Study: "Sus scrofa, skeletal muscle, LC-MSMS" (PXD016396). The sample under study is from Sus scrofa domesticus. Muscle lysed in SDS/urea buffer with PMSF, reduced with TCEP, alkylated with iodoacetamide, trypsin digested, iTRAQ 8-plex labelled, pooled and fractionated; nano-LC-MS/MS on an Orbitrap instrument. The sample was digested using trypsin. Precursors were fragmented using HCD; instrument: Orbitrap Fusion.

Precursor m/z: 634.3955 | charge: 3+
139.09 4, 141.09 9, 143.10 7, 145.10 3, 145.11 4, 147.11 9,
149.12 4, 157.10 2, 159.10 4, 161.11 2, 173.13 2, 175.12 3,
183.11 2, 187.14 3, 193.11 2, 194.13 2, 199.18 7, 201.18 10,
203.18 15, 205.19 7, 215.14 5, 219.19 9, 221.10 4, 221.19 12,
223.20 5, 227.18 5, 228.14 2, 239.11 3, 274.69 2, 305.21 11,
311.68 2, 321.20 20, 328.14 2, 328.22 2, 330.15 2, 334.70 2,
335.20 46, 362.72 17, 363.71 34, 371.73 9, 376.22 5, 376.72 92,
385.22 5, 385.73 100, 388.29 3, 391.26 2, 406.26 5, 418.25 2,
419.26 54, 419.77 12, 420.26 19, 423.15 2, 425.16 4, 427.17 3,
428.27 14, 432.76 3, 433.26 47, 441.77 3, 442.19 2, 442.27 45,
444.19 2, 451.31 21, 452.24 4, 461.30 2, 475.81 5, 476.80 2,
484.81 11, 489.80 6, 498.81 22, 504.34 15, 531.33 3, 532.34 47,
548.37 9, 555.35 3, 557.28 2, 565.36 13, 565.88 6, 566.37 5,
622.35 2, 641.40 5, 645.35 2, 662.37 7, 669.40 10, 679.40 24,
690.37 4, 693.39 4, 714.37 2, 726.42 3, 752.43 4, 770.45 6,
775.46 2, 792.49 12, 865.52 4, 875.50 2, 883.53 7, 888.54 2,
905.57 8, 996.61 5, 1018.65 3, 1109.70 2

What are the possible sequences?
[+304.2054]-NLHTLILINNK[+304.2054] (99%)

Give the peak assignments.
m/z 187.14: int TL-28
m/z 199.18: int LI-28
m/z 215.14: int TL
m/z 221.10: int HT-18
m/z 227.18: int LI
m/z 228.14: int IN
m/z 239.11: int HT
m/z 328.22: int TLI
m/z 335.20: b3(2+)
m/z 376.72: b4-18(2+)
m/z 385.73: b4(2+)
m/z 391.26: a1
m/z 419.26: b1
m/z 433.26: b5-18(2+)
m/z 442.27: b5(2+)
m/z 451.31: y1
m/z 489.80: b6-18(2+)
m/z 498.81: b6(2+)
m/z 504.34: a2
m/z 532.34: b2
m/z 555.35: b7(2+)
m/z 565.36: y2
m/z 566.37: y7(2+)
m/z 641.40: a3
m/z 662.37: y3-17
m/z 669.40: b3
m/z 679.40: y3
m/z 752.43: b4-18
m/z 770.45: b4
m/z 775.46: y4-17
m/z 792.49: y4
m/z 865.52: b5-18
m/z 883.53: b5
m/z 888.54: y5-17
m/z 905.57: y5
m/z 996.61: b6
m/z 1018.65: y6
m/z 1109.70: b7

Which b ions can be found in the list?
b1, b2, b3, b4, b5, b6 and b7.